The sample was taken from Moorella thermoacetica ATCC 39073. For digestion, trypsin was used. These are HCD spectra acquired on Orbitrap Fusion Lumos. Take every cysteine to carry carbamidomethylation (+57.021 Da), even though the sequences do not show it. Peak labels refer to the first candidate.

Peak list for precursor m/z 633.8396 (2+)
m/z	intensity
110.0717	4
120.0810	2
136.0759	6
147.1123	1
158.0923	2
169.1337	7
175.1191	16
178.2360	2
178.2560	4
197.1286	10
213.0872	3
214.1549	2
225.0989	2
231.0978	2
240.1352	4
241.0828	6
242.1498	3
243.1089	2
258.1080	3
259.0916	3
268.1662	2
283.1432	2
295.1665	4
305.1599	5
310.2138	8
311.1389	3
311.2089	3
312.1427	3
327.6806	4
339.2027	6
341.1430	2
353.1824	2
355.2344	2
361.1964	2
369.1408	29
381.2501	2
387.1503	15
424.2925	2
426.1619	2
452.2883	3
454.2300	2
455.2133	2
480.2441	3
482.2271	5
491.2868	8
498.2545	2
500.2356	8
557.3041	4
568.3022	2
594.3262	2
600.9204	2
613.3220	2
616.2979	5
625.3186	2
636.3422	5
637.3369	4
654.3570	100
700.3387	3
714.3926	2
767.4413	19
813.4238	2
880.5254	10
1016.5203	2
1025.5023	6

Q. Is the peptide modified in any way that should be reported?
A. Modifications to report: none.

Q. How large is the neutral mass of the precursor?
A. Applying (m/z − 1.00728) × 2 yields 1265.665 Da.

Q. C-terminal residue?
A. Arginine [R].

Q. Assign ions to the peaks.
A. y1-NH3+ 158.0923 | y1+ 175.1191 | internal QL-CO 214.1549 | a2+ 231.0978 | b2-H2O+ 241.0828 | internal QL 242.1498 | internal EQ 258.1080 | b2+ 259.0916 | internal PAV 268.1662 | y6++ 327.6806 | internal QLL 355.2344 | b3-H2O+ 369.1408 | b3+ 387.1503 | internal QLLP 452.2883 | internal PPAVD 480.2441 | b4-H2O+ 482.2271 | b4+ 500.2356 | y5+ 557.3041 | b5+ 613.3220 | prec-NH3++ 625.3186 | y6-H2O+ 636.3422 | y6-NH3+ 637.3369 | y6+ 654.3570 | y7+ 767.4413 | y8+ 880.5254

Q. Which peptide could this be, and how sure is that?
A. EEQLLPPAVDR
Estimated confidence: high, 99%